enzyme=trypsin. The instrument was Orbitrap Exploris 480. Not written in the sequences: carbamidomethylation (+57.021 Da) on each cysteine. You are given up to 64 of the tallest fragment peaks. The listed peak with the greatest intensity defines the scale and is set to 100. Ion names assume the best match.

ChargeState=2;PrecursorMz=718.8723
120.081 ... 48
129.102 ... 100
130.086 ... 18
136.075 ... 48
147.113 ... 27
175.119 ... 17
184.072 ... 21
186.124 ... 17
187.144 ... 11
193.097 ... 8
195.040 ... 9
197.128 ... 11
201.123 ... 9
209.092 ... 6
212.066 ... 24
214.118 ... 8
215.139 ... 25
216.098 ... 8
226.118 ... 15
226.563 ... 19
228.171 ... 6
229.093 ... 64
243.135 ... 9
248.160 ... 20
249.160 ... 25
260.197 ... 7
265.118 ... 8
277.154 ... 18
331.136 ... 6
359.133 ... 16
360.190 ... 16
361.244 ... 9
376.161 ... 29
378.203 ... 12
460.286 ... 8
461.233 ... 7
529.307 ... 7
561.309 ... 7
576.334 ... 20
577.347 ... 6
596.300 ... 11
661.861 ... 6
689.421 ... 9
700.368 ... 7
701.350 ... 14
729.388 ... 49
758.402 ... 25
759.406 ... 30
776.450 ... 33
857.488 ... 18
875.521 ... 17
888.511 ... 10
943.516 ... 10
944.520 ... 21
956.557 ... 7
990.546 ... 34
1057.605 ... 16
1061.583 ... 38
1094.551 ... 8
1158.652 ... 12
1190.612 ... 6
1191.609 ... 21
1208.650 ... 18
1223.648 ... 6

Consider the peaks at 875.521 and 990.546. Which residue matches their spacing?
The two peaks differ by 115.025; this matches aspartate (D), residue mass 115.027.

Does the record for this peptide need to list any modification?
Modifications to report: none.

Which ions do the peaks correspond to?
120.081 -> imm(F), 129.102 -> y(1)-H2O, 130.086 -> y(1)-NH3, 147.113 -> y(1), 212.066 -> b(2)-NH3, 229.093 -> b(2), 248.160 -> y(2), 359.133 -> b(3)-NH3, 361.244 -> y(3), 376.161 -> b(3), 576.334 -> y(5), 689.421 -> y(6), 776.450 -> y(7), 875.521 -> y(8), 990.546 -> y(9), 1061.583 -> y(10), 1208.650 -> y(11)

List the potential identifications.
NNFADVSISQITK
Posterior probability: 99%
Lower-ranked matches: none in contention

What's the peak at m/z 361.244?
The ion observed at m/z 361.244 is y(3). It represents the last 3 residues (ITK), charge 1+.

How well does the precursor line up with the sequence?
Calculated m/z 718.8726 implies an error of -0.5 ppm.

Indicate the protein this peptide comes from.
Transcriptional regulator (Ferpe_0635, H9UB71), residues 46 to 58.

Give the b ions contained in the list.
b2 and b3.